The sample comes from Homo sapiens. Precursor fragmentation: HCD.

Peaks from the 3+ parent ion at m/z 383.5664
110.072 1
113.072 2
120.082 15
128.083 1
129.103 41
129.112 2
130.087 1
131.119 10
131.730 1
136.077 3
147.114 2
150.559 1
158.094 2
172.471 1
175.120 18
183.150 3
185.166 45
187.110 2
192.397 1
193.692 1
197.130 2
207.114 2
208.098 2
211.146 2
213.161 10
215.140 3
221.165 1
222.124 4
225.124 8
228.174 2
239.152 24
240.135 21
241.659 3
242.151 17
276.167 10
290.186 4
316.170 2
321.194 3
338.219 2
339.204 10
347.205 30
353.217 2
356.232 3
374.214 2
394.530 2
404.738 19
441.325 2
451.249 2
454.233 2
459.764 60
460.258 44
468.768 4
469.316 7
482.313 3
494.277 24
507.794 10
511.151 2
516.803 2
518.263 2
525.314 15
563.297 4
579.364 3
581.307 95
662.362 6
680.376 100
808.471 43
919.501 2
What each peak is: 175.120 y1 +R | 276.167 y2 +T | 347.205 y3 +A | 494.277 y4 +F | 581.307 y5 +S | 680.376 y6 +V | 808.471 y7 +K | 404.738 y7(2+) | 469.316 b4 | 158.094 y1-NH3 | 563.297 y5-H2O | 662.362 y6-H2O | 187.110 internal VS | 120.082 imm F
Assignment: NIIKVSFATR
Conf.: 99%
Formula: C52H89N15O14; Calculated monoisotopic mass: 1147.6713 Da; Mass error: +5.2 ppm; Share of listed intensity explained: 48%; Taxon: Homo sapiens; Neutral mass: 1147.677 Da; Residues the ladder does not order: N1-I3